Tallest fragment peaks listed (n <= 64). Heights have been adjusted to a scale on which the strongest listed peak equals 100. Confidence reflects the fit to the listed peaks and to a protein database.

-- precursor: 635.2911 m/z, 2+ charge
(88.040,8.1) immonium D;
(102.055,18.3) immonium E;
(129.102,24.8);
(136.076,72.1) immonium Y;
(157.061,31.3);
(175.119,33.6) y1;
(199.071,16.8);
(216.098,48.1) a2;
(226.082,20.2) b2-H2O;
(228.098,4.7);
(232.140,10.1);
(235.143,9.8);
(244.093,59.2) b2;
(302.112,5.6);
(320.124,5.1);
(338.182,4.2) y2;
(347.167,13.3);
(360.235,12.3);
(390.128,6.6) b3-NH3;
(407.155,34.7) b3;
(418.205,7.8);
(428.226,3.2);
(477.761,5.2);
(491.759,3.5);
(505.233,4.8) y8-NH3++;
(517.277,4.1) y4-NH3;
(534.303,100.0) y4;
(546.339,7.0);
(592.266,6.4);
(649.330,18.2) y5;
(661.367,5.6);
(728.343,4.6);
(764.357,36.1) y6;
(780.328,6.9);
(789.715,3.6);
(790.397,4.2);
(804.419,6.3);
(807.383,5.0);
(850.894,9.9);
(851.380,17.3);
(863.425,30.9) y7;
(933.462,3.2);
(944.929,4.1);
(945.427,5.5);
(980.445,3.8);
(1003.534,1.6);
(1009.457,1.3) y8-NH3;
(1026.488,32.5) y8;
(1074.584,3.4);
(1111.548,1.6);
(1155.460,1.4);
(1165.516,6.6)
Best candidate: NEYVDDPVYR (prob. 0.99)
PTMs: none
Precursor mass error: +0.2 ppm
Matched intensity: 67%
Bonds covered: 7 of 9
From protein: Lysine-specific demethylase 4C (Kdm4c, Q8VCD7)
Location: 1030-1039
Observed mass: 1268.568 Da
Order not shown by the fragments: N1-E2, P7-V8

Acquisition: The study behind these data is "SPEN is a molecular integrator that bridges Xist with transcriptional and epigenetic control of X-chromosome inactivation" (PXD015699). Source species: Mus musculus. Sample details: material: nuclear extract; extract: GFP-trap immunoprecipitate. Enzyme: trypsin. Mass spectrometer Q Exactive HF-X, fragmentation HCD.